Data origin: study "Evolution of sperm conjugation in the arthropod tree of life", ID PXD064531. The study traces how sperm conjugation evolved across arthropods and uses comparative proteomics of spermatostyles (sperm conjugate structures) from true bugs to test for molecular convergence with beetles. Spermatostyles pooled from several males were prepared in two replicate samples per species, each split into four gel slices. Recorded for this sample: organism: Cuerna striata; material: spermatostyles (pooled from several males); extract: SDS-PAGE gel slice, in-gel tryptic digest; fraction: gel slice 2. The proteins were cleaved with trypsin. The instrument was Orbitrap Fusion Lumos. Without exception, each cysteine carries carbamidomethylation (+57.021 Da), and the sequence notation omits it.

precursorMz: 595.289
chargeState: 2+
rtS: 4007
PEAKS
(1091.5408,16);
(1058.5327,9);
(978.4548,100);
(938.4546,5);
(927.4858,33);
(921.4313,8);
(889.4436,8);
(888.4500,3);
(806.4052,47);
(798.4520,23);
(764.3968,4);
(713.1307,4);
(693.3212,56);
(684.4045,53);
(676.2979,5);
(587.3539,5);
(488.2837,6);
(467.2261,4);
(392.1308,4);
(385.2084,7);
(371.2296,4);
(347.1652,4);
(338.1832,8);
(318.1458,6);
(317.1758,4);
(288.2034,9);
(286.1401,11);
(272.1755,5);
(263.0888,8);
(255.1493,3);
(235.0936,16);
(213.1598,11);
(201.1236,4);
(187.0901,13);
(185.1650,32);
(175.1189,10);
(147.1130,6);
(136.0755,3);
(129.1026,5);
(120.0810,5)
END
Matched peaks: 175.1189 (y1) | 235.0936 (a2) | 263.0888 (b2) | 288.2034 (y2) | 392.1308 (b3) | 488.2837 (y4) | 587.3539 (y5) | 684.4045 (y6) | 798.4520 (y7) | 927.4858 (y8) | 1058.5327 (y9)
Leading candidate: MMENPVAEIR, firm
Modified residues: none; Chemical formula: C49H84N14O16S2; Theoretical neutral mass: 1188.5631 Da; Bonds covered: 8 of 9; Source protein: Condensin complex subunit 1 C-terminal domain-containing protein (g.12729, A0A1B6ESR5); Protein positions: 290-299; Observed mass: 1188.563 Da; Residues the ladder does not order: A7-E8